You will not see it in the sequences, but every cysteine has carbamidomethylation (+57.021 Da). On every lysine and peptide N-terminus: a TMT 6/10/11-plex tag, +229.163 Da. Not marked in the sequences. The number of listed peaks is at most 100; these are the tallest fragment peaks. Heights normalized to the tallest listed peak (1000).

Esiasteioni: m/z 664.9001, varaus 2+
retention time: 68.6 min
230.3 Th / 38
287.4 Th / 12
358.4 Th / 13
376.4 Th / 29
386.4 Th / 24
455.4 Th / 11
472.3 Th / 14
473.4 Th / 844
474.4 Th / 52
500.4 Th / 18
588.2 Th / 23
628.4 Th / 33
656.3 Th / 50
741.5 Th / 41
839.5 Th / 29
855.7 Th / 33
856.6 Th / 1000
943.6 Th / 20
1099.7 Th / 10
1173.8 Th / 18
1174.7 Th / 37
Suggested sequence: GVNQLDPK [99%]
PTMs: only the fixed ones
Elemental formula: C53[13C]8H103N13[15N]2O17
Intensity explained: 89%
Cleavages seen: 6 of 7
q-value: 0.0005
Protein match: Multisubstrate pseudouridine synthase 7 (PAPYR_1242, A0ABQ8USG0)
Neutral mass: 1327.786 Da
Order not fixed by the main ion series: G1-V2
Matched peaks:
mz,ion
856.6,b6
473.4,y2
474.4,y2+i
741.5,b5
628.4,b4
839.5,b6-NH3
376.4,y1
386.4,b2
943.6,y6
500.4,b3
455.4,y2-H2O

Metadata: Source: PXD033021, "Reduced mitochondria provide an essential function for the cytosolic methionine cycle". Sample organism: Paratrimastix pyriformis. The sample: material: cells; tmt channels: differential centrifugation subcellular fractions (LOPIT). Cleaved with trypsin. How were the spectra acquired? On Orbitrap Fusion, using CID. Low-resolution MS/MS; allow 0.5 m/z on fragment masses.